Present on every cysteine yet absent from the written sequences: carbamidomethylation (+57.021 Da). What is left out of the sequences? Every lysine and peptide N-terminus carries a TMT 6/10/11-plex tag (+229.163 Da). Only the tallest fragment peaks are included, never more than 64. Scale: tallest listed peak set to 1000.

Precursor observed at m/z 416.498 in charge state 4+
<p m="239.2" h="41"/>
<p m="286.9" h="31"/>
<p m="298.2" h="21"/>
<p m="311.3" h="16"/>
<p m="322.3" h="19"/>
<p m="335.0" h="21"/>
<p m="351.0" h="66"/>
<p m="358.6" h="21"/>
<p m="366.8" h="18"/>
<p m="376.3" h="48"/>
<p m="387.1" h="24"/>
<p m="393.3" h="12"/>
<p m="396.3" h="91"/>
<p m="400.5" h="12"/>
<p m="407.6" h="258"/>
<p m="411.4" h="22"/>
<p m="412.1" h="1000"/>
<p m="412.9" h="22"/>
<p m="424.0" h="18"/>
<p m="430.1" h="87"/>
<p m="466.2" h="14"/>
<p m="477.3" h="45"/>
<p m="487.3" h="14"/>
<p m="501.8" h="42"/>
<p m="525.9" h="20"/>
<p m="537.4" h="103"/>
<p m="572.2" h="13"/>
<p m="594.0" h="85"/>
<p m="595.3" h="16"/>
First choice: HLDHQAAALTK, 0.99
Chemical formula: C68[13C]8H125N19[15N]2O20; Theoretical neutral mass: 1661.9619 Da; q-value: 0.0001
Assignments: 412.1 is p-H2O^4; 537.4 is b8^2; 396.3 is b9^3; 430.1 is b10^3; 594.0 is b9^2; 376.3 is y1; 477.3 is y2; 501.8 is b7^2; 239.2 is y2^2; 298.2 is b3^2

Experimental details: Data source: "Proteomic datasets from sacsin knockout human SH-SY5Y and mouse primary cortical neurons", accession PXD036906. The specimen is from Mus musculus. Cleavage enzyme: trypsin. Ions fragmented via CID. Fragment tolerance: 0.5 m/z.